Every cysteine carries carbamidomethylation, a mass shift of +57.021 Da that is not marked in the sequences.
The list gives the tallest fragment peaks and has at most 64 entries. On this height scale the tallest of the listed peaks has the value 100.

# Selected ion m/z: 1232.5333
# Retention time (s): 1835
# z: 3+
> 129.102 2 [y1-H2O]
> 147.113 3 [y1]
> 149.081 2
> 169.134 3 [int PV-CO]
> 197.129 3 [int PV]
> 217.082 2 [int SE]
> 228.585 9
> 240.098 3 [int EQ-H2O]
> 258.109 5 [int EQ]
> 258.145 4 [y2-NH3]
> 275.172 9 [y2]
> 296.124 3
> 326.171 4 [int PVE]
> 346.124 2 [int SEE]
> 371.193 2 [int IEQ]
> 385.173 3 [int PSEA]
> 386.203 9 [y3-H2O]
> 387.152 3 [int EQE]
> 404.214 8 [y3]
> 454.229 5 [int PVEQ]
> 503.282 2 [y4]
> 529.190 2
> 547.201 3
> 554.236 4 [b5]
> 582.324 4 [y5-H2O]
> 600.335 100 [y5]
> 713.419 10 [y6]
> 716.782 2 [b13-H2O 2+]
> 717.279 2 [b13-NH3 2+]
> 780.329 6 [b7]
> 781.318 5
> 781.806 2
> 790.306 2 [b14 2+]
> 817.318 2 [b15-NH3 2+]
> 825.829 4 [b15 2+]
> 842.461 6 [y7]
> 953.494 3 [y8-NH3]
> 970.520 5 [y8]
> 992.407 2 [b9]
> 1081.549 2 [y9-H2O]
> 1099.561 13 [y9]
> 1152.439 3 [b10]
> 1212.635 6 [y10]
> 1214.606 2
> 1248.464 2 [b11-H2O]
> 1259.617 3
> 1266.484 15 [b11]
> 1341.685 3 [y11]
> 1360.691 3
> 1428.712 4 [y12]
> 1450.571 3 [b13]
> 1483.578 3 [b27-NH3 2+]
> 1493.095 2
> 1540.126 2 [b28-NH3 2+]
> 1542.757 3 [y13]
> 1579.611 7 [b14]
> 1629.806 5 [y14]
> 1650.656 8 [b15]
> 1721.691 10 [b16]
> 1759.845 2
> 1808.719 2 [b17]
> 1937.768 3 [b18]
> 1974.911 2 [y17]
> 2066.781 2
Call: N[Deamidated]GFPHPEPDCNPSEAASEESNSEIEQEIPVEQK
Est. probability: 0.98
Modifications: deamidation on N1
Calculated monoisotopic mass: 3694.5853 Da
Matched intensity: 89%
Bond coverage: 25 of 32
Taxon: Homo sapiens
Order not shown by the fragments: N1-H5, P6-E7, P8-D9, P12-S13

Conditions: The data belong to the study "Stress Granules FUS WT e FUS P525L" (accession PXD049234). Sampled organism(s): Homo sapiens. The study characterises the protein content of stress granules in a neural human cell model carrying wild-type FUS or the ALS-linked FUS P525L mutant. Stress granules induced by arsenite were immunoprecipitated through GFP-tagged G3BP1, with beads-only controls, in triplicate. Experimental condition: material: stress granule immunoprecipitate; genotype: FUS P525L; treatment: anti-GFP pull-down (GFP-G3BP1); stress: sodium arsenite 0.5 mM. Protease for the digest: trypsin. MS/MS on Orbitrap Exploris 480, fragmentation by HCD.